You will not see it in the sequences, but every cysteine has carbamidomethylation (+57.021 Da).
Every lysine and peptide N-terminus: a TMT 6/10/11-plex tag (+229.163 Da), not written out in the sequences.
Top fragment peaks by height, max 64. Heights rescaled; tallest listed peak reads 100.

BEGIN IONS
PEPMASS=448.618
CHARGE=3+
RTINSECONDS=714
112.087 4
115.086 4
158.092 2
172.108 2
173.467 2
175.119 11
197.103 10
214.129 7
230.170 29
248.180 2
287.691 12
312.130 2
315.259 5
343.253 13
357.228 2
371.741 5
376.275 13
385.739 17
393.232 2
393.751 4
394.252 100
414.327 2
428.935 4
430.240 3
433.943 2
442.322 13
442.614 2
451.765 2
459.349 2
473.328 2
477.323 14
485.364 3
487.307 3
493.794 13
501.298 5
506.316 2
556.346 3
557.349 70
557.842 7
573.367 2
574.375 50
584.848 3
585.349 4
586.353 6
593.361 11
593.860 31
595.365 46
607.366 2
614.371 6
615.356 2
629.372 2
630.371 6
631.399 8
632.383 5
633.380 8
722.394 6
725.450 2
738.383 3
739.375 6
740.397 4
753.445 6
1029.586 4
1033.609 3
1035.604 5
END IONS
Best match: LVN(deam)GRPTK
Certainty: 0.99
Mods: deamidation on N3
Elemental formula: C54[13C]8H108N14[15N]2O16
Monoisotopic mass: 1342.8338 Da
Matched intensity: 59%
Cleavages seen: 7 of 7
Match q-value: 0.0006
Protein match: Translocon-associated protein subunit alpha (CTHT_0065860, G0SGC8)
Precursor neutral mass: 1342.832 Da
Order not fixed by the main ion series: none
Assignments:
* 112.087 = immonium R-17
* 214.129 = internal-GR
* 230.170 = whole tag
* 287.691 = y_3^2+
* 315.259 = a_1
* 343.253 = b_1
* 357.228 = y_4-17^2+
* 376.275 = y_1
* 385.739 = b_5^2+
* 394.252 = y_5^2+
* 414.327 = a_2
* 442.322 = b_2
* 442.614 = precursor-18^3+
* 451.765 = y_6^2+
* 477.323 = y_2
* 501.298 = y_7^2+
* 557.349 = b_3
* 574.375 = y_3
* 614.371 = b_4
* 753.445 = b_5-17

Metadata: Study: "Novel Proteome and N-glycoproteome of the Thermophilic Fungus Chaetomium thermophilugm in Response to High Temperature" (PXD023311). Derived from Thermochaetoides thermophila. Sample details: strain: CGMCC 3.17990; material: mycelium; medium: CCM medium; time: 3 days growth; temperature: 30, 50 and 55 °C mixed in one TMT set; fraction: 17. Enzyme: trypsin. Fragmentation by HCD; spectra measured on Q Exactive Plus.